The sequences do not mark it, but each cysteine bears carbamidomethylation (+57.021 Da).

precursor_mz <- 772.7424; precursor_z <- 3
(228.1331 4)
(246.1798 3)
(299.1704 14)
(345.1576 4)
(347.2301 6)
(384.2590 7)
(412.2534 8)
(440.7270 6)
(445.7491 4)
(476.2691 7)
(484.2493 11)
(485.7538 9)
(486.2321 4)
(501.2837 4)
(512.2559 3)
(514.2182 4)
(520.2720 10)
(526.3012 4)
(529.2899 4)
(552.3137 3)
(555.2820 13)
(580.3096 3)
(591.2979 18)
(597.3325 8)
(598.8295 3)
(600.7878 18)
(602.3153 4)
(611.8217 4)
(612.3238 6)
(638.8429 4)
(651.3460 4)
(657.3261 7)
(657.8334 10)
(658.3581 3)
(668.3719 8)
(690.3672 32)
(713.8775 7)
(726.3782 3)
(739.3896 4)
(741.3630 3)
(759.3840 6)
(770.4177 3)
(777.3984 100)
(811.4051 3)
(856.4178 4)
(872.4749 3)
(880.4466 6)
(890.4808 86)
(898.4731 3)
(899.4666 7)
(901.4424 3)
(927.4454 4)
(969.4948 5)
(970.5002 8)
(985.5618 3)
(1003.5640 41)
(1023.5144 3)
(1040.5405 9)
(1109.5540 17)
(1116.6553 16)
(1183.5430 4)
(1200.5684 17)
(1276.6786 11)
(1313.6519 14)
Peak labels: 228.1331 (b(2)), 246.1798 (y(2)), 299.1704 (b(3)), 345.1576 (int ACL), 347.2301 (y(3)), 384.2590 (a(4)), 412.2534 (b(4)), 445.7491 (y(8)++), 476.2691 (y(4)), 526.3012 (b(5)), 580.3096 (b(6)-NH3), 591.2979 (y(5)), 597.3325 (b(6)), 638.8429 (y(11)++), 651.3460 (b(7)-NH3), 668.3719 (b(7)), 690.3672 (y(6)), 759.3840 (y(7)-H2O), 777.3984 (y(7)), 872.4749 (y(8)-H2O), 880.4466 (b(9)-H2O), 890.4808 (y(8)), 898.4731 (b(9)), 969.4948 (b(10)), 985.5618 (y(9)-H2O), 1003.5640 (y(9)), 1023.5144 (b(11)-NH3), 1040.5405 (b(11)), 1116.6553 (y(10)), 1183.5430 (b(12)-NH3), 1200.5684 (b(12)), 1276.6786 (y(11)), 1313.6519 (b(13))
Leading candidate: INAINAATEAACLILSVDETVK (near certain, 99%)
Mods: only the fixed ones
Elemental formula: C99H170N26O35S
Mass error: +0.5 ppm
Intensity explained: 71%
Backbone bonds with an ion: 18 of 21
Protein match: T-complex protein 1 subunit eta (CCT7, Q9SF16)
Organism: Arabidopsis thaliana
Neutral mass: 2315.205 Da

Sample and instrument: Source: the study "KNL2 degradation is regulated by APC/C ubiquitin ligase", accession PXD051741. Organism of origin: Arabidopsis thaliana. Sample details: extract: IgG bead affinity purification, in-gel tryptic digest. Digestion enzyme: trypsin. The data come from maXis.